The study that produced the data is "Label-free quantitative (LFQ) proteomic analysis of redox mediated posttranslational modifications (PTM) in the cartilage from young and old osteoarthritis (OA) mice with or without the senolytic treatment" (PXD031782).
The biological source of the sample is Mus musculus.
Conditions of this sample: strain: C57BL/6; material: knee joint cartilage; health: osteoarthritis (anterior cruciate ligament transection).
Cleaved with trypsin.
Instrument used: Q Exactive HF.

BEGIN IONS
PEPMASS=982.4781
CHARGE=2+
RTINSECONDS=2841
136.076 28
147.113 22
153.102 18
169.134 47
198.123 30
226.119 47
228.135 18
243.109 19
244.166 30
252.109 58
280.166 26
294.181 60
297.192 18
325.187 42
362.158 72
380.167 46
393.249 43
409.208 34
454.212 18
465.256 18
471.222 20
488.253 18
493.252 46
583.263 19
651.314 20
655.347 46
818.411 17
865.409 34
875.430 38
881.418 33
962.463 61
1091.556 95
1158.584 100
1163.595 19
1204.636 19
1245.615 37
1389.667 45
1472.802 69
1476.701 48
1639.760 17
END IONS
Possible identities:
#1 (cam)-APVYSGSSPVSGYFVDFK	fair
Measured neutral mass: 1962.942 Da
Assigned peaks:
y1 147.113
y2 294.181
y3 409.208
y5 655.347
y6 818.411
y7 875.430
y8 962.463
y10 1158.584
y11 1245.615
y13 1389.667
y14 1476.701
y15 1639.760
b2 226.119
b3 325.187
b4 488.253
a2 198.123
a3 297.192
int PVSGYF 651.314
imm. Y 136.076